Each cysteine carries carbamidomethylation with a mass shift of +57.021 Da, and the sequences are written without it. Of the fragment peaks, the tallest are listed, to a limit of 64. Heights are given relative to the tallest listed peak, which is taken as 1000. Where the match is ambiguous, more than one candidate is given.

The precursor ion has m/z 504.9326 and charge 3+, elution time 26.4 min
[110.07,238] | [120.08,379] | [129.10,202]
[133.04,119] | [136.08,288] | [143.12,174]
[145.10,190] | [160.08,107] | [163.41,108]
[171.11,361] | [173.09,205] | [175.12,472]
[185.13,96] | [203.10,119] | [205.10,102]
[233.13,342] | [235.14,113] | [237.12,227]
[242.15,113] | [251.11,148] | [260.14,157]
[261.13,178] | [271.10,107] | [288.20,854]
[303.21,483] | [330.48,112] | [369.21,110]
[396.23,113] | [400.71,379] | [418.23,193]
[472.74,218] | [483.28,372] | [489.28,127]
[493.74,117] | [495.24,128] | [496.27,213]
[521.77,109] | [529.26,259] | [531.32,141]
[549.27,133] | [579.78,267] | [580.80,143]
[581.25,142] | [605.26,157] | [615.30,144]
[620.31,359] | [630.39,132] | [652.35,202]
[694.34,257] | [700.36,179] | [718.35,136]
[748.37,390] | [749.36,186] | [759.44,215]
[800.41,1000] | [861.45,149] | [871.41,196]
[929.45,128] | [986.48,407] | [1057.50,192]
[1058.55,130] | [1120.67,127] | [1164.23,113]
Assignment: IGLATAGEPYHDIR
Reliability: almost certain, 99%
Modifications: none; Elemental formula: C67H105N19O21; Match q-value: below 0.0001; Protein match: Ubiquitin carboxyl-terminal hydrolase BAP1 (BAP1, Q92560); Residues: 214-227; Precursor neutral mass: 1511.776 Da
Interpreted peaks: imm. H 110.07; imm. Y 136.08; a(2) 143.12; b(2) 171.11; y(1) 175.12; internal GLA 242.15; y(2) 288.20; y(6)²⁺ 400.71; y(8)²⁺ 493.74; y(9)²⁺ 529.26; y(10)²⁺ 579.78; y(11)²⁺ 615.30; y(13)²⁺ 700.36; y(6) 800.41; y(7) 929.45; y(8) 986.48; y(9) 1057.50

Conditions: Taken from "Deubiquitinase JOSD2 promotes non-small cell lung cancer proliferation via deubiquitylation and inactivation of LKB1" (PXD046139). Species: Homo sapiens. Enzyme: trypsin. For these measurements the instrument was Q Exactive Plus and fragmentation was done by HCD.